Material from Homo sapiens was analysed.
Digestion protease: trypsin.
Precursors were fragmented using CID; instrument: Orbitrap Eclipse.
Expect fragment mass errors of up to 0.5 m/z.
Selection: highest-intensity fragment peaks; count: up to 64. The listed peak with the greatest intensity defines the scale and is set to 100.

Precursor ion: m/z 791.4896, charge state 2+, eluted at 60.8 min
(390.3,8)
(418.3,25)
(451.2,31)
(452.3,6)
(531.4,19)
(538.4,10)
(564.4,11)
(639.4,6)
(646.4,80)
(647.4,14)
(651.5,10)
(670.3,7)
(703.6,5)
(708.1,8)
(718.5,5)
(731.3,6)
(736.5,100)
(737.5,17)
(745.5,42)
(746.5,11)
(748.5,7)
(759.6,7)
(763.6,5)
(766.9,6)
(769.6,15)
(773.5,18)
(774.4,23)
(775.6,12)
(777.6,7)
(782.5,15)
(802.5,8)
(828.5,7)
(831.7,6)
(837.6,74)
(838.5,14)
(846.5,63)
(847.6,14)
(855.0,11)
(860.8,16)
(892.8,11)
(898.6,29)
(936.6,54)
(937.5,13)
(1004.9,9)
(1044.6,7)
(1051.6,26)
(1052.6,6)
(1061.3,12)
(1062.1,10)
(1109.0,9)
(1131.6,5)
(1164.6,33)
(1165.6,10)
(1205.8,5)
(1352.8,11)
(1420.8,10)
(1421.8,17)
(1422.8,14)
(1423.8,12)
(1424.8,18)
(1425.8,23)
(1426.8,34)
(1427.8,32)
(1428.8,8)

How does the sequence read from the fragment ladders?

The precursor sits at m/z 791.4896 with charge 2+, so the neutral mass is 1580.965 Da.

With water plus a proton (19.018) as the starting point, the y ladder from the C-terminus reads:
y1 451.2: +432.2 = K(+304.21)
y2 538.4: +87.2 = S
y3 639.4: +101.0 = T
y4 736.5: +97.1 = P
y5 837.6: +101.1 = T
y6 936.6: +99.0 = V
y7 1051.6: +115.0 = D
y8 1164.6: +113.0 = L/I
The gap from the last y ion to the whole peptide (MH+) is 417.4, which corresponds to L/I with the terminal +304.21

b-ion ladder, read starting at the N-terminus, from a single proton (1.007):
b1 418.3: +417.3 = L/I with the terminal +304.21
b2 531.4: +113.1 = L/I
b3 646.4: +115.0 = D
b4 745.5: +99.1 = V
b5 846.5: +101.0 = T
b7 1044.6: +198.1 = a gap that may be P + T, or V + V (this step gives no order)
b8 1131.6: +87.0 = S
MH+ - H2O - last b ion: 432.4 = K(+304.21)

We match the spectrum to (tmtpro)-LLDVTPTSK(tmtpro), calculated mass 1580.963 Da. Telling L from I takes more than these masses.

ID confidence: 99%
Ions assigned: 390.3 = a1+, 418.3 = b1+, 451.2 = y1+, 452.3 = y1+ isotope, 531.4 = b2+, 538.4 = y2+, 639.4 = y3+, 646.4 = b3+, 647.4 = b3+ isotope, 718.5 = y4-H2O+, 736.5 = y4+, 737.5 = y4+ isotope, 745.5 = b4+, 746.5 = b4+ isotope, 782.5 = parent-H2O++, 828.5 = b5-H2O+, 837.6 = y5+, 838.5 = y5+ isotope, 846.5 = b5+, 847.6 = b5+ isotope, 936.6 = y6+, 937.5 = y6+ isotope, 1044.6 = b7+, 1051.6 = y7+, 1052.6 = y7+ isotope, 1131.6 = b8+, 1164.6 = y8+, 1165.6 = y8+ isotope